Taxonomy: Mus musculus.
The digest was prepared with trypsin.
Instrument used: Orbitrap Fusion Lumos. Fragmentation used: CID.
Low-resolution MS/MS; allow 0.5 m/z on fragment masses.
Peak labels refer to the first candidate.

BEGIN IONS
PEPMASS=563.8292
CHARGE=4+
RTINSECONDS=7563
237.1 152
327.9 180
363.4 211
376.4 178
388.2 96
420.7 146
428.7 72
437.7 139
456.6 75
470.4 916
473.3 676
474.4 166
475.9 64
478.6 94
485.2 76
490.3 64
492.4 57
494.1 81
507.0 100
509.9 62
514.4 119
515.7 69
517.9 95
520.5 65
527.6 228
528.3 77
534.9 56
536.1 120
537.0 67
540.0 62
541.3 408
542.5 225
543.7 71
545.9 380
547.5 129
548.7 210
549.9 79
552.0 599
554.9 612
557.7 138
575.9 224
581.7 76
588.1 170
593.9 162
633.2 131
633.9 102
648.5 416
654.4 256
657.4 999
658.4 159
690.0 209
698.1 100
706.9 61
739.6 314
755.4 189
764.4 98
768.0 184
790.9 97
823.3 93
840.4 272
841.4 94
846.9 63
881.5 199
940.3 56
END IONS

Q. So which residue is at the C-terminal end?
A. Residue: lysine (K).

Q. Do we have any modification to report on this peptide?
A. Yes, this peptide carries a TMT 6/10/11-plex tag on the N-terminus and a TMT 6/10/11-plex tag on K17.

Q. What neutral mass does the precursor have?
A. By the relation M = (m/z − 1.00728) × 4, M is 2251.288 Da.

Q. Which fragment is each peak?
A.
mz,ion
376.4,y1
473.3,y2
388.2,y6^2+
437.7,y7^2+
575.9,y9^2+
657.4,y10^2+
706.9,y11^2+
764.4,y12^2+
541.3,b3
654.4,b4
840.4,b6
470.4,b7^2+
552.0,b8^2+
633.2,b9^2+
690.0,b10^2+
739.6,b11^2+
768.0,b12^2+
846.9,b14^2+
648.5,y10-18^2+
881.5,b15-18^2+
474.4,y2 13C
841.4,b6 13C

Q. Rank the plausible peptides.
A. (tmt)-TPLIADVYYIVGGTSPK(tmt) 99%

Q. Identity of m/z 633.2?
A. The annotation at m/z 633.2 is b9^2+, which stands for the first 9 residues (TPLIADVYY), charge 2+.

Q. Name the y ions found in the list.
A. y1, y2, y6, y7, y9, y10, y11 and y12.

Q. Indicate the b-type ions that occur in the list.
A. b3, b4, b6, b7, b8, b9, b10, b11, b12 and b14.